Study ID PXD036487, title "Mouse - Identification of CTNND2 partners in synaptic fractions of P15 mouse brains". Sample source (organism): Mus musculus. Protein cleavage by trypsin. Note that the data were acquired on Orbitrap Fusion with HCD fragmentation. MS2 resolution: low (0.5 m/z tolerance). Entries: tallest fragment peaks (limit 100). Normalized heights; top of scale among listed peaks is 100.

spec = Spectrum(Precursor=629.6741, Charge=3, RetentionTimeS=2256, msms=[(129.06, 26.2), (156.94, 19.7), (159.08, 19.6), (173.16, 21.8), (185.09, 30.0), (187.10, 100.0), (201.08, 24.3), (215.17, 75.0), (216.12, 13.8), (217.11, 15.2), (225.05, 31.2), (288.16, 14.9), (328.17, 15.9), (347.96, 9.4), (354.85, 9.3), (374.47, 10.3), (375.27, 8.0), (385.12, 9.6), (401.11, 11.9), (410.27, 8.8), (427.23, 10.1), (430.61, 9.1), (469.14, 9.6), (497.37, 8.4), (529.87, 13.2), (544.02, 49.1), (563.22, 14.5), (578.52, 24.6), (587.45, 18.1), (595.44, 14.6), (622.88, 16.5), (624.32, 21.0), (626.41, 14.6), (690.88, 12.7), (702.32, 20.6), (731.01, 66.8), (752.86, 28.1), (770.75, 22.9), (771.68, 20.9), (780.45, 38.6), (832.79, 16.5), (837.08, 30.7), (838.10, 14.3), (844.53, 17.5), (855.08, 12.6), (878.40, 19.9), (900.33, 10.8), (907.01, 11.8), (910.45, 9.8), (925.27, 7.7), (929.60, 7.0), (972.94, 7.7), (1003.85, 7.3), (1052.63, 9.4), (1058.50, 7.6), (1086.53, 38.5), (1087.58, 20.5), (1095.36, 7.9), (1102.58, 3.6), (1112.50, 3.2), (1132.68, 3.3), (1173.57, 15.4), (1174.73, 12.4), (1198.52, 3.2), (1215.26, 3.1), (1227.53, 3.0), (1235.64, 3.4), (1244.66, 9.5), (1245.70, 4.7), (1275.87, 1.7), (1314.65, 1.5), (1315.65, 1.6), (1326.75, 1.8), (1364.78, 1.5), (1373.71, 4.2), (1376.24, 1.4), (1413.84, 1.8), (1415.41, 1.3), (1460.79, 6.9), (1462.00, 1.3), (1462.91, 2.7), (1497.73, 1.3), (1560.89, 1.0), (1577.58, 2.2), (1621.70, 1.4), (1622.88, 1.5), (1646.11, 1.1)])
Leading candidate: TLIVSEASPENGKESVVK (confidence 0.99)
Modifications: none; Calculated mass: 1885.9997 Da; Intensity explained: 48%; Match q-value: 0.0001; Source protein: G-protein coupled receptor-associated sorting protein 1 (Gprasp1, Q5U4C1); Location: 916-933; Organism: Mus musculus; Measured neutral mass: 1886.000 Da
Fragment matches: y3 2+ 173.16, y10 1086.53, y10 2+ 544.02, y11 1173.57, y11 2+ 587.45, y12 1244.66, y12 2+ 622.88, y13 1373.71, y14 1460.79, y14 2+ 731.01, y15 2+ 780.45, y16 2+ 837.08, b2 215.17, b3 328.17, b4 427.23, b12 1198.52, b13 1326.75, y1-H2O 129.06, y11-H2O 2+ 578.52, y12-NH3 1227.53, a2 187.10, y10 isotope 1087.58, y11 isotope 1174.73, y12 isotope 1245.70